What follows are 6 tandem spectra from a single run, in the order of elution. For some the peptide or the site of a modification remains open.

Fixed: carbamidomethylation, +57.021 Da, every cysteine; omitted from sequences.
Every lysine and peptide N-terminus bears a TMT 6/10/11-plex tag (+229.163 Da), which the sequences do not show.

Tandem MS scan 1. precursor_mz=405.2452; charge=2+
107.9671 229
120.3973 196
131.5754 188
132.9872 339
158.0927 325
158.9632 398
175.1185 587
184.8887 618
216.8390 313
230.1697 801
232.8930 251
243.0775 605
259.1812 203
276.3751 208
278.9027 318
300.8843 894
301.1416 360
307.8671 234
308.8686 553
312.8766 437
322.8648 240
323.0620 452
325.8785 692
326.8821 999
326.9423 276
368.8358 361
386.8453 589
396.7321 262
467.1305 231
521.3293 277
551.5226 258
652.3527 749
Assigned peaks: nothing assigned
First choice: unassigned

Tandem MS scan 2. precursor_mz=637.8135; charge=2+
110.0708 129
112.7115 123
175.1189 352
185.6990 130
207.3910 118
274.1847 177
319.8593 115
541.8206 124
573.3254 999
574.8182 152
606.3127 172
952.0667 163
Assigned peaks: nothing assigned
First choice: unassigned

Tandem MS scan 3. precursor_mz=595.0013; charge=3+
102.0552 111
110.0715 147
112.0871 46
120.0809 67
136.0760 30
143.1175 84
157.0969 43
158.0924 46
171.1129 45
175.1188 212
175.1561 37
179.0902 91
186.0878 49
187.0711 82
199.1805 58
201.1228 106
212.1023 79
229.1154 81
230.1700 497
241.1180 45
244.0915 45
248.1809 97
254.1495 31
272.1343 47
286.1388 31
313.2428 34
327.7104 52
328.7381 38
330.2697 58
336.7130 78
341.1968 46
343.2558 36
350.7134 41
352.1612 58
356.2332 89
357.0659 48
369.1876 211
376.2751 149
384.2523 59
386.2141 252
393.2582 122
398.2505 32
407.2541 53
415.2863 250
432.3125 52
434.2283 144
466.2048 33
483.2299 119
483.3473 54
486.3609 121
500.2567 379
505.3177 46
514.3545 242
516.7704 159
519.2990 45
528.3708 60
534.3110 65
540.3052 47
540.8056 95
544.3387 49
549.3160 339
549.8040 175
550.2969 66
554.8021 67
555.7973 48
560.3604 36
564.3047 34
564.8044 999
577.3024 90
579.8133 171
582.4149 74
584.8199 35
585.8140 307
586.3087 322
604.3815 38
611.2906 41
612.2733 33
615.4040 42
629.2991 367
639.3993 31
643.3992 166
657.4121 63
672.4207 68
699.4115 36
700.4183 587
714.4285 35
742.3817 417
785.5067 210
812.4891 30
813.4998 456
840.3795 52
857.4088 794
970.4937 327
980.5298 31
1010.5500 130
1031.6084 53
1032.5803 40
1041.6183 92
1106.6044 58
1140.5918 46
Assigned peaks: nothing assigned
First choice: unknown

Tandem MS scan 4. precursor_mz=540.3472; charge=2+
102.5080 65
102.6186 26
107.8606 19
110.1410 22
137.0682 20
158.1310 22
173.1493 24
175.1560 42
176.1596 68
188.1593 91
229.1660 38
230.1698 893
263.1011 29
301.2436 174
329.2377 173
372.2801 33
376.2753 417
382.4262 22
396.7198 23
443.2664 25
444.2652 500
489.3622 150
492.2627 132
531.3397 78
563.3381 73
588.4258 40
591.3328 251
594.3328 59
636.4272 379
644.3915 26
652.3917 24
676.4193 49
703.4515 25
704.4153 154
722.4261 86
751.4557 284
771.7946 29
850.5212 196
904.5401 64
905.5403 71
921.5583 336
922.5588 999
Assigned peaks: nothing assigned
First choice: not identified

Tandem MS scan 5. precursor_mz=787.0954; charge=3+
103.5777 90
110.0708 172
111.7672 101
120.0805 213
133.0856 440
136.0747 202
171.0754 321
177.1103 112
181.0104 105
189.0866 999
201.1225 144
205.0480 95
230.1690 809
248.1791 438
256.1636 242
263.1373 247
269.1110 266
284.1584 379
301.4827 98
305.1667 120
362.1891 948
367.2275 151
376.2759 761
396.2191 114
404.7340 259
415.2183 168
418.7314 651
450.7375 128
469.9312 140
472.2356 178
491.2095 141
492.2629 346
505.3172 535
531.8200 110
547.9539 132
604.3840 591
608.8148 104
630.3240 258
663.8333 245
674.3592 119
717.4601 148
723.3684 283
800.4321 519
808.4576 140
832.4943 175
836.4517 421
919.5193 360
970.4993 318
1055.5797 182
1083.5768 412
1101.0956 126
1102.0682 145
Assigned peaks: nothing assigned
First choice: no peptide assigned

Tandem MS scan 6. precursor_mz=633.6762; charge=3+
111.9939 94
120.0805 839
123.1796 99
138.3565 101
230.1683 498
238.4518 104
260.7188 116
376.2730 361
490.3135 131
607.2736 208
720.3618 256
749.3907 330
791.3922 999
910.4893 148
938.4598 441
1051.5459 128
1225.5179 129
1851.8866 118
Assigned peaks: 376.27 [y1 +K]; 490.31 [y2 +N]; 749.39 [y5 +DGS]; 607.27 [b3 +MMD]; 720.36 [b4 +L]; 791.39 [b5 +A]; 938.46 [b6 +F]; 1051.55 [b7 +L]; 120.08 [imm F]; 230.17 [tag ion]
First choice: MMDLAFLVDGSNK (99%)
Mods: only the fixed ones | Explained intensity: 82% | Order taken from the database: M1-D3, D9-S11

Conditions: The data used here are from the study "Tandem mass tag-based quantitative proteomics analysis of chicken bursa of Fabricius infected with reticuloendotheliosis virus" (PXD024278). This sample is of Gallus gallus origin. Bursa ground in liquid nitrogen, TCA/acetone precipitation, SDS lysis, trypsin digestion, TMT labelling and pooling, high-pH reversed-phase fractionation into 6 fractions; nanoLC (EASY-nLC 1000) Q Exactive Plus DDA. Sample conditions: strain: specific-pathogen-free chicken; material: bursa of Fabricius; fraction: 8. Proteolysis was carried out with trypsin. Fragmentation was carried out by HCD, with Q Exactive Plus as the instrument.